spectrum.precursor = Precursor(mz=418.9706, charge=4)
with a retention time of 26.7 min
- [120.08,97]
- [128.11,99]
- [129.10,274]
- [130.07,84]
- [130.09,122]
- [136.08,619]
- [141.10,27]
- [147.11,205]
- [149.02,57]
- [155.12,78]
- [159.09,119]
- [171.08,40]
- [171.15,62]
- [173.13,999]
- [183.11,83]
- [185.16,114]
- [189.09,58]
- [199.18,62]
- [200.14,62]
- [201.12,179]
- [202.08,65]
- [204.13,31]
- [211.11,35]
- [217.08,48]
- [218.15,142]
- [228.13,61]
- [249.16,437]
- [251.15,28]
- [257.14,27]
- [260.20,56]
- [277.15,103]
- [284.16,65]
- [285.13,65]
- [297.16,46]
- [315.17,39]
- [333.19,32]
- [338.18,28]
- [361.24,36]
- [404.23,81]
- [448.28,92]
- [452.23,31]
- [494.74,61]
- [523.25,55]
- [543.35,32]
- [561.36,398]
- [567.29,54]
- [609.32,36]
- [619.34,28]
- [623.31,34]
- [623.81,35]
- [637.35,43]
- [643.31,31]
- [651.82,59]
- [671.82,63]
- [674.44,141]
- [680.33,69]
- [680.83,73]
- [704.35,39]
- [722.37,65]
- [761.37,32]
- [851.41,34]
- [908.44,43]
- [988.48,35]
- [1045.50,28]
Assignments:
ion	m/z
y1 +K	147.11
y2 +A	218.15
y3 +W	404.23
y4 +Y	567.29
y5 +H[Carbamidomethyl]	761.37
y6 +F	908.44
y7 +H	1045.50
y7^2	523.25
y9^2 +SI	623.31
y10^2 +N	680.33
b2 +TV	201.12
y1-18	129.10
y1-17	130.09
y2-18	200.14
y10-17^2	671.82
b2-18	183.11
a2	173.13
int NS	202.08
int IN	228.13
int IH	251.15
int HF-28	257.14
int HF	285.13
int INS-18	297.16
int INS	315.17
int SIH	338.18
int NSIH	452.23
imm(F)	120.08
imm(Y)	136.08
imm(W)	159.09
y9^2 13C	623.81
y10^2 13C	680.83
Best hit: TVINSIHFH[Carbamidomethyl]YWAK
Posterior probability: 50%
Next best: TVINSIH[Carbamidomethyl]FHYWAK - 20%; anything else - 30%
The fragments leave the site open.

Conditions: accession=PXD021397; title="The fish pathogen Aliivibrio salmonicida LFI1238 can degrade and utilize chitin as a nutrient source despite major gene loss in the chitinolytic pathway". Organism: Aliivibrio salmonicida LFI1238. Experimental condition: strain: LFI1238; medium: minimal medium with 1% beta-chitin as sole carbon source; time: mid-exponential phase. Protease for the digest: trypsin. Acquisition details: instrument Q Exactive, fragmentation HCD.